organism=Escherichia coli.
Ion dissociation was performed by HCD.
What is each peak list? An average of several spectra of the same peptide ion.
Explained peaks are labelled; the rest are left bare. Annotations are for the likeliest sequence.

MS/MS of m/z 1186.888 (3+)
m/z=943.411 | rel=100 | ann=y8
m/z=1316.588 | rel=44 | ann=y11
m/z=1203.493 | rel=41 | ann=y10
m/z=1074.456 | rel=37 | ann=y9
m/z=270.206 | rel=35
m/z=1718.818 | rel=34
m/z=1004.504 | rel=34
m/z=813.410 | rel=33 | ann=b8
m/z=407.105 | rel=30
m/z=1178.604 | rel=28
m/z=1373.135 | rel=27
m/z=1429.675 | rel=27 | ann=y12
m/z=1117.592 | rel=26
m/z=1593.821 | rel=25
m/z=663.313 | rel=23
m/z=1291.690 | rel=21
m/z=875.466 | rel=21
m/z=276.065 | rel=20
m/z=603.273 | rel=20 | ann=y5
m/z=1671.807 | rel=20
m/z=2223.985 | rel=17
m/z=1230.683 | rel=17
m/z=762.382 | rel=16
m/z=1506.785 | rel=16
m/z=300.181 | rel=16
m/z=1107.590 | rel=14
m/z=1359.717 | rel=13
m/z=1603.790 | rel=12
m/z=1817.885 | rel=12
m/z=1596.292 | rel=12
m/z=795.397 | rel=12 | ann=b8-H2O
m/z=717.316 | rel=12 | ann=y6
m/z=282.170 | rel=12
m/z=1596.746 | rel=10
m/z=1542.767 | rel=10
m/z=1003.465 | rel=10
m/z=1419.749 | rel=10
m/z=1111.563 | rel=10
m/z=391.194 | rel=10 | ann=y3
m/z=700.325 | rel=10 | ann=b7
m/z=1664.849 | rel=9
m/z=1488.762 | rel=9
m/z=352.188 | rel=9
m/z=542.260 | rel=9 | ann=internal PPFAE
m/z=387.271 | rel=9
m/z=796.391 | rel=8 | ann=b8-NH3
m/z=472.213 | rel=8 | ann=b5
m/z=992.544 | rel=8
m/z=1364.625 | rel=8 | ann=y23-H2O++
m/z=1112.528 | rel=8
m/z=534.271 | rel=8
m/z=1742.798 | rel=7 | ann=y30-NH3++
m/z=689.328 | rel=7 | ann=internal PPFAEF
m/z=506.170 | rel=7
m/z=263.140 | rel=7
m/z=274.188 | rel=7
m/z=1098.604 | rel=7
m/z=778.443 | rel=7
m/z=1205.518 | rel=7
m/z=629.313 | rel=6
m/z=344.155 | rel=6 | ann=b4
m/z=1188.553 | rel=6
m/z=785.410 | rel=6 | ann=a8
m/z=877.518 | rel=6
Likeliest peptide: GASQQVELPPFAEFWQAN[Deamidated]QLIEMPENPDSER, 0.85 / other, 0.15
Mods: deamidation on N18
Molecular formula: C157H232N40O53S
Monoisotopic mass: 3557.6409 Da
Matched intensity: 38%
Cleavages seen: 12 of 30
Source protein: Biotin sulfoxide reductase (bisC, P20099)
Protein positions: 547-577
Stretches of unproven order: G1-Q4, V6-E7, P9-Q19, P24-E25, P27-D28, S29-R31